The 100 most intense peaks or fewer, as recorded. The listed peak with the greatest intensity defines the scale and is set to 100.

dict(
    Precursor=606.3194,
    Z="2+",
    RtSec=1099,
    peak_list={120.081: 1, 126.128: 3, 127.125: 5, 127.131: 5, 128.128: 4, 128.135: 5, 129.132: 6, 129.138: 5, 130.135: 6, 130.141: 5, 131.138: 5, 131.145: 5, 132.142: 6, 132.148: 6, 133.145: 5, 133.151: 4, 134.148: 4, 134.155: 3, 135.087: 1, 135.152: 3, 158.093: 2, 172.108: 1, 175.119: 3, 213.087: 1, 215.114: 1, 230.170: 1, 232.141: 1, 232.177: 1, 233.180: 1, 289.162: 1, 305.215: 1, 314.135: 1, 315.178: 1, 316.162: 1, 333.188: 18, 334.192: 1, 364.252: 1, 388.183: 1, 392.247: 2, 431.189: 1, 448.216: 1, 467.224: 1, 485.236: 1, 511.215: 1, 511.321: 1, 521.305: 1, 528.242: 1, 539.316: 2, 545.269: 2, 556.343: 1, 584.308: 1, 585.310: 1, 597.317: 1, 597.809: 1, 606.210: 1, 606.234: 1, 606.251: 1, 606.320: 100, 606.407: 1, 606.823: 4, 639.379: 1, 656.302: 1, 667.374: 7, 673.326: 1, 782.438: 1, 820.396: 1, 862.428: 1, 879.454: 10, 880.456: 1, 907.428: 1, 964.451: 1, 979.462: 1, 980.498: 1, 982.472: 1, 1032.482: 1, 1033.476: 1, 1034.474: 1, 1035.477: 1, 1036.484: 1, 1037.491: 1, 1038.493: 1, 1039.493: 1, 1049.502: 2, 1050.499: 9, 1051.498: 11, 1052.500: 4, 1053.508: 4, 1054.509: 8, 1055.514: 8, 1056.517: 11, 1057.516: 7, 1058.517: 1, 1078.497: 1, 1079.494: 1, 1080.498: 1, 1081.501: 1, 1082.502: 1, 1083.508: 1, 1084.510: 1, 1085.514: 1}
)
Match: (tmtpro)-SFQPDTGR
Certainty: 0.99
Modifications: a TMTpro tag on the N-terminus
Chemical formula: C46[13C]7H83N13[15N]2O17
Calculated mass: 1210.6267 Da
Mass error: -2.0 ppm
Cleavages seen: 7 of 7
Peak annotations:
y1 175.119
y2 232.141
y3 333.188
y4 448.216
y5 545.269
y6 673.326
y7 820.396
b1 392.247
b2 539.316
b3 667.374
b5 879.454
b6 980.498
y1-17 158.093
y2-17 215.114
y3-18 315.178
y3-17 316.162
y4-17 431.189
y5-17 528.242
y6-17 656.302
b2-18 521.305
b5-17 862.428
a1 364.252
a2 511.321
a3 639.379
prec-18^2+ 597.317
prec-17^2+ 597.809
prec^2+ 606.320
internal PD 213.087
internal PDT 314.135
imm F 120.081
intact tag 305.215
tag reporter 126.128
tag reporter 127.125
tag reporter 127.131
tag reporter 128.128
tag reporter 128.135
tag reporter 129.132
tag reporter 129.138
tag reporter 130.135
tag reporter 130.141
tag reporter 131.138
tag reporter 131.145
tag reporter 132.142
tag reporter 132.148
tag reporter 133.145
tag reporter 133.151
tag reporter 134.148
tag reporter 134.155
tag reporter 135.152
y3 isotope 334.192
prec^2+ isotope 606.823
b5 isotope 880.456

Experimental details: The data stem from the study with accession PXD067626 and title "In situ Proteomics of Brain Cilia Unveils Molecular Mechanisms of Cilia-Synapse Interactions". Organism: Mus musculus. Recorded for this sample: extract: streptavidin-enriched biotinylated proteins; fraction: fraction 6. Protease for the digest: trypsin. Spectra were acquired by HCD fragmentation.